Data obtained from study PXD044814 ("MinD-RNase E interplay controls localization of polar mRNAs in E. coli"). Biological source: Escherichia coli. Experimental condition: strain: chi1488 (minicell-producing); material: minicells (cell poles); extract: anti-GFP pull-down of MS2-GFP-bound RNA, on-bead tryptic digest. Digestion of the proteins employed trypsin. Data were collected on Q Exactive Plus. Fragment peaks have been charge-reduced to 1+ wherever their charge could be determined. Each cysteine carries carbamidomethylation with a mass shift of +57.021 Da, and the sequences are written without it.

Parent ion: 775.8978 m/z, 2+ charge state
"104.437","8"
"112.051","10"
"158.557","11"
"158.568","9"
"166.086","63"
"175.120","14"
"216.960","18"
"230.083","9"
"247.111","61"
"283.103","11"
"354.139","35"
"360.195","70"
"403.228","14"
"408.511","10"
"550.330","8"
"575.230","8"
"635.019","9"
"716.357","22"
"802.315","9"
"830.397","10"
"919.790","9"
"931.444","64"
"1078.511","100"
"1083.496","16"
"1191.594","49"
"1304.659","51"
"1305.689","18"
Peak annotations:
175.120,y1
403.228,y3
716.357,y6
830.397,y7
931.444,y8
1078.511,y9
1191.594,y10
247.111,b2
360.195,b3
What it could be:
* VM(ox)LLFTNPTDVER, probability 99%
Mods: oxidation on M2 | Molecular formula: C68H111N17O22S | Precursor error: +0.0 ppm | Bond coverage: 8 of 12 | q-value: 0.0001 | Source protein: PTS system mannose-specific EIIAB component (manX, P69799) | Position in protein: 240-252 | Residues the ladder does not order: V1-M2, P8-D10, V11-E12